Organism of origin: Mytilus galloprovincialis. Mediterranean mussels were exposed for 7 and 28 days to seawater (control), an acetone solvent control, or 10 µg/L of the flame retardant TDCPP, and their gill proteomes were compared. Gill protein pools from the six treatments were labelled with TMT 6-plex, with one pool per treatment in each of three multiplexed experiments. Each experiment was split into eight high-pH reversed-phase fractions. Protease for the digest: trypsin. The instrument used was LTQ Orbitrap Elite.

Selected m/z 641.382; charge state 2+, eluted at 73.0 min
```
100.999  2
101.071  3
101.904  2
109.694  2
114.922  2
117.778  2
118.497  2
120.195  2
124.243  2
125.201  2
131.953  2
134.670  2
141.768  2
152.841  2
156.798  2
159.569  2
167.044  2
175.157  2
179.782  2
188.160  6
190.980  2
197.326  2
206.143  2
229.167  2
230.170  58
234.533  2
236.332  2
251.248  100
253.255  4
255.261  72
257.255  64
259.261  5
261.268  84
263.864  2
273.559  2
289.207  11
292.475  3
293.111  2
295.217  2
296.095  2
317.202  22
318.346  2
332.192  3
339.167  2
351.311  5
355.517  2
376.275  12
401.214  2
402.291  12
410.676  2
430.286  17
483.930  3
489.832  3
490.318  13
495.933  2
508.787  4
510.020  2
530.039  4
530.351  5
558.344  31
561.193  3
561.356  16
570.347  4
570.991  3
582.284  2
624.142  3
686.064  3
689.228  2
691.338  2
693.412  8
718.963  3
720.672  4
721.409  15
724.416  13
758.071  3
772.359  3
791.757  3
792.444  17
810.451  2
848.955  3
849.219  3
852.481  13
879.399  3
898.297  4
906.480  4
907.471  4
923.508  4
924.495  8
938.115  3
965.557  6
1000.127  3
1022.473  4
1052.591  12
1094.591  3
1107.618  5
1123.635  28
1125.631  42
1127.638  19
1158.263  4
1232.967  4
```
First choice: (tmt)-SIQYANK(tmt)
Certainty: secure
Monoisotopic mass: 1280.7494 Da; Share of listed intensity explained: 30%; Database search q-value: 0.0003; Protein: Cytochrome P450, family 20, subfamily A (MGAL_10B066262, A0A8B6EUB2); Position in protein: 149-155; Neutral mass: 1280.749 Da
Peaks accounted for:
ion	m/z
tag ion	230.17
b3	558.34
b1	317.20
b5	792.44
b2	430.29
y3	561.36
b4	721.41
y2	490.32
y4	724.42
y5	852.48
y1	376.28
a2	402.29
a1	289.21
a4	693.41
y6	965.56
a3	530.35
b6	906.48
immonium Q	101.07